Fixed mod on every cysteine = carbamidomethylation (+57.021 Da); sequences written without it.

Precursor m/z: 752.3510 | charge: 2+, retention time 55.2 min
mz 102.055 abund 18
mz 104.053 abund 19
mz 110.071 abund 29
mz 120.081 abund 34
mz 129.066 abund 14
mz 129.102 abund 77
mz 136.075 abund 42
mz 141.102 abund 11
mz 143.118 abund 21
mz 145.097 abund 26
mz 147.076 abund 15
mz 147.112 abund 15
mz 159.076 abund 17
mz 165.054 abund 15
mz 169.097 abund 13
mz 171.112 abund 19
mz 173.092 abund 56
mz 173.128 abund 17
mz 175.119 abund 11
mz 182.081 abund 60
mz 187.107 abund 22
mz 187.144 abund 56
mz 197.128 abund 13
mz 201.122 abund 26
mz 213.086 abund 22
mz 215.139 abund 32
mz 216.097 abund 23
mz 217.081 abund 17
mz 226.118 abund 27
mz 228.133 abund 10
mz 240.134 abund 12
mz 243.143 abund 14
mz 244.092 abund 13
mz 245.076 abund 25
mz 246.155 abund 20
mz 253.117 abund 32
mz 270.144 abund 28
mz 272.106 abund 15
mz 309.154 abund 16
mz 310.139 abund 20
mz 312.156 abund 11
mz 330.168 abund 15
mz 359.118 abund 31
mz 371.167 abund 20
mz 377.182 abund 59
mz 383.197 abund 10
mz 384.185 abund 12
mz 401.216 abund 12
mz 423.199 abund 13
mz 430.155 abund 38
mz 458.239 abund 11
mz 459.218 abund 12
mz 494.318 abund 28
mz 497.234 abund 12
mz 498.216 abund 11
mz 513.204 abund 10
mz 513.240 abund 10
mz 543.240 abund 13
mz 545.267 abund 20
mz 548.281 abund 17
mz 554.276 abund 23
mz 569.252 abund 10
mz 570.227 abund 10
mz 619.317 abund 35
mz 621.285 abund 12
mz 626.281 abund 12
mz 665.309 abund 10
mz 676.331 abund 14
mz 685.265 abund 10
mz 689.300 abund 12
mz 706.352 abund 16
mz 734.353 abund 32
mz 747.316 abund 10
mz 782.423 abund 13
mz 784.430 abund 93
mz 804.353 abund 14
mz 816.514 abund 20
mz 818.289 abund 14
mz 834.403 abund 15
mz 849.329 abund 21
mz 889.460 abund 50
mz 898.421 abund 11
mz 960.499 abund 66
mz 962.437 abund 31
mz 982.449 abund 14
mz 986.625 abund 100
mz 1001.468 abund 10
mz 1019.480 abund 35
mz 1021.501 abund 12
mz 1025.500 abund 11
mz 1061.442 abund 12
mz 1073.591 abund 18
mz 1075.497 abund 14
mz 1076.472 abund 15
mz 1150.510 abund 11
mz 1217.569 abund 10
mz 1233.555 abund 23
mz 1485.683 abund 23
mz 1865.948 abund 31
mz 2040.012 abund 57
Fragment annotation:
  104.053 imm M
  120.081 imm F
  136.075 imm Y
  159.076 b2
  182.081 y1
  253.117 y2
  383.197 b4-H2O
  384.185 b4-NH3
  401.216 b4
  548.281 b5
  619.317 b6
  626.281 b12++
  706.352 b7
  834.403 b8
  1001.468 b10-H2O
  1019.480 b10
  1150.510 b11
  1233.555 b12-H2O
Best hit: GTNKFASQQGMTAY (confident, 99%)
Mods: none; Formula: C64H98N18O22S; Monoisotopic mass: 1502.6824 Da; Error: +3.4 ppm; Intensity explained: 18%; Protein match: Calponin-1 (Cnn1, Q08091); Protein's organism: Mus musculus; Order taken from the database: G1-T2, N3-K4, Q9-G10

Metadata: Species sampled: Mus musculus. No digest: the peptides were measured without adding a protease. The instrument in this experiment was Q Exactive.